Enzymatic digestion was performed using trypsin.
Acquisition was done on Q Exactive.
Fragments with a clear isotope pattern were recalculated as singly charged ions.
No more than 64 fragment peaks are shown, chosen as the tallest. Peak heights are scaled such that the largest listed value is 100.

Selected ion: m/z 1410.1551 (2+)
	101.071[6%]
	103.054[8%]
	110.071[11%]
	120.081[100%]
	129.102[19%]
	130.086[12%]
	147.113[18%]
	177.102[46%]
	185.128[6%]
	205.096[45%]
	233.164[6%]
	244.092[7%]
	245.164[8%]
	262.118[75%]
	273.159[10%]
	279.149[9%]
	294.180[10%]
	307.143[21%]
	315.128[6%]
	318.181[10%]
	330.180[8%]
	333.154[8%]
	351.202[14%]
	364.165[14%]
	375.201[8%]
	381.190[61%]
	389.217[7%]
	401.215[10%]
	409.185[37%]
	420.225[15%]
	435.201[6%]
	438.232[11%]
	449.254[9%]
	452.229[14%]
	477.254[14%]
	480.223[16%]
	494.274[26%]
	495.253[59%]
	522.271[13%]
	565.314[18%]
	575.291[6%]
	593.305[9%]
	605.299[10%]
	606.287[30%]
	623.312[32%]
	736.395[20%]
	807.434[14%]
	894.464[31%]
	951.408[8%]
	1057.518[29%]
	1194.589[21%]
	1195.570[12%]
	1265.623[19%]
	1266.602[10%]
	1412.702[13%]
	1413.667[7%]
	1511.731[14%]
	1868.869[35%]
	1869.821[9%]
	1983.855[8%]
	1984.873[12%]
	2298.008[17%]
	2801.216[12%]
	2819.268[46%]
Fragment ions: y1 at 147.113; y2 at 294.180; y3 at 351.202; y4 at 438.232; y5 at 495.253; y6 at 623.312; y7 at 736.395; y8 at 807.434; y9 at 894.464; y10 at 1057.518; y11 at 1194.589; y12 at 1265.623; y13 at 1412.702; y18 at 1868.869; b2 at 205.096; b3 at 262.118; b4 at 409.185; b5 at 522.271; b6 at 593.305; y1-H2O at 129.102; y1-NH3 at 130.086; y4-H2O at 420.225; y6-H2O at 605.299; y6-NH3 at 606.287; b6-H2O at 575.291; a2 at 177.102; a4 at 381.190; a5 at 494.274; a6 at 565.314; int. IA at 185.128; int. QD at 244.092; int. AQD at 315.128; int. GFI at 318.181; int. GFIA at 389.217; imm. Q at 101.071; imm. H at 110.071; imm. F at 120.081
Interpretation: GFGFIAQDNGGQDVFAHYSAIQGSGFK isolated at M+1 [90%]
Modifications: none
Order not fixed by the main ion series: G1-F2, Q7-N9, G10-V14